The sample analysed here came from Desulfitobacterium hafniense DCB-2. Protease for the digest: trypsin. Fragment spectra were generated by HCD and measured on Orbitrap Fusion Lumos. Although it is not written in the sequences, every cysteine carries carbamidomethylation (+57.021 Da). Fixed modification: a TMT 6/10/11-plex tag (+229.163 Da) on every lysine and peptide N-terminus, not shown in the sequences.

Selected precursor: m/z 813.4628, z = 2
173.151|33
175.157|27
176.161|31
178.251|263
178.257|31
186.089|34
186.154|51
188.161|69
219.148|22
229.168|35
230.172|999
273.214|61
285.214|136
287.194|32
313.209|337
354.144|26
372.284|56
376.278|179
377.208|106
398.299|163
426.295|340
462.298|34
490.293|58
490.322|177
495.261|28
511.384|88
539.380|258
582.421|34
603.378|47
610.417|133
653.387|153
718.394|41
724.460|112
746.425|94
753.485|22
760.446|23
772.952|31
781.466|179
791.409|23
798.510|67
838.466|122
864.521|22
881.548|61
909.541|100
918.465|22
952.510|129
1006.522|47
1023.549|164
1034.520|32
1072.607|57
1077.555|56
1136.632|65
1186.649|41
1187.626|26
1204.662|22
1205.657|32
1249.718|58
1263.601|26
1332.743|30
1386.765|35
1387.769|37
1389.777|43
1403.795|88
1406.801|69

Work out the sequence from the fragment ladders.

A precursor at m/z 813.4628 with charge 2+ means a neutral mass of 1624.911 Da.

y-ion ladder, read starting at the C-terminus, from H2O plus a proton (19.018):
y1 376.278: +357.260 = K(+229.16)
y2 490.322: +114.044 = N
y3 653.387: +163.065 = Y
y5 838.466: +185.079 = a gap consistent with A + N, or G + Q
y6 952.510: +114.044 = N
y7 1023.549: +71.039 = A
y8 1136.632: +113.083 = L/I
y9 1249.718: +113.086 = L/I
From the last y ion to the whole peptide (MH+): 376.20 = M(+15.99) with the terminal +229.16

b series, N-terminal end first, starting from the mass of a proton (1.007):
b1 377.208: +376.201 = M(+15.99) with the terminal +229.16
b2 490.293: +113.085 = L/I
b3 603.378: +113.085 = L/I

Reading, N- to C-terminus: M(ox)LLAN(185.079 Da)YNK (unresolved stretches are given as masses). L is written for L/I.

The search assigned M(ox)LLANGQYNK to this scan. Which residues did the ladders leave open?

185.079 Da is GQ, whose residues add up to 185.080.
The whole peptide comes to 1624.901 Da, against 1624.911 measured.

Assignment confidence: almost certain, 99%
Labelled peaks:
mz,ion
230.172,intact tag
426.295,b2-CH4SO
539.380,b3-CH4SO
376.278,y1
781.466,parent-CH4SO++
490.322,y2
1023.549,y7
653.387,y3
610.417,b4-CH4SO
952.510,y6
838.466,y5
724.460,b5-CH4SO
377.208,b1
909.541,b7-CH4SO
1136.632,y8
490.293,b2
1249.718,y9
1072.607,b8-CH4SO
1006.522,y7-NH3
603.378,b3
1186.649,b9-CH4SO
462.298,a2